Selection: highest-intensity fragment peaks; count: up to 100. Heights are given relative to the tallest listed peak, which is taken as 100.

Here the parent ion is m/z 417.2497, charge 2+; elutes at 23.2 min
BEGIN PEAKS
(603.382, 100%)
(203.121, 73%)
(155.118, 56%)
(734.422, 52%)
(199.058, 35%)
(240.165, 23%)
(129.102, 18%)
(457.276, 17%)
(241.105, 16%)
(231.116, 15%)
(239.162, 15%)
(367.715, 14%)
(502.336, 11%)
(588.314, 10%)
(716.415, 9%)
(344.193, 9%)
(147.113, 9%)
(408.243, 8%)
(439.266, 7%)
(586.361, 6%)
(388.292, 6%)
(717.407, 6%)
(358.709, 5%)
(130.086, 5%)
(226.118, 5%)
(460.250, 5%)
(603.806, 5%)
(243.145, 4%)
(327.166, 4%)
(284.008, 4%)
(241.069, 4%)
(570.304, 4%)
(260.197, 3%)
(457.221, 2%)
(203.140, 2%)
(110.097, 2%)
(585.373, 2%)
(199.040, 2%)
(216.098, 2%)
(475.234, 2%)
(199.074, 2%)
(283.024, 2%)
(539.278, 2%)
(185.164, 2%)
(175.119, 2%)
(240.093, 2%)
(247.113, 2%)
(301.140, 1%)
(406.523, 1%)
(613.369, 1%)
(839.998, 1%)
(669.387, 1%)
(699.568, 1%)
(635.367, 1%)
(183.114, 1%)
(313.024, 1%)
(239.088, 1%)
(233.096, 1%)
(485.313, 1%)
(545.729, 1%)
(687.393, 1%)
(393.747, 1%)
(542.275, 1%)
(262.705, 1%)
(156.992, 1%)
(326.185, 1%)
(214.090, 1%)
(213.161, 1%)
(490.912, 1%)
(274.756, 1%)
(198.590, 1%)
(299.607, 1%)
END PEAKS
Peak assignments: {"147.11": "y1", "260.20": "y2", "388.29": "y3", "502.34": "y4", "603.38": "y5", "734.42": "y6", "367.72": "y6^2", "231.12": "b2", "344.19": "b6^2", "129.10": "y1-H2O", "130.09": "y1-NH3", "585.37": "y5-H2O", "586.36": "y5-NH3", "716.42": "y6-H2O", "358.71": "y6-H2O^2", "203.12": "a2", "408.24": "precursor-H2O^2", "216.10": "TN internal", "233.10": "MT internal", "243.15": "NK internal", "457.28": "TNKL internal", "475.23": "MTNK internal"}
Top hit: VMTNKLK (prob. 99%)
Mods: none
Molecular formula: C36H68N10O10S
Precursor error: +0.9 ppm
Matched intensity: 60%
Cleavages seen: 6 of 6
Taxon: Homo sapiens

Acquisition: The specimen is from Homo sapiens. The proteins were cleaved with trypsin. Which fragmentation method? HCD.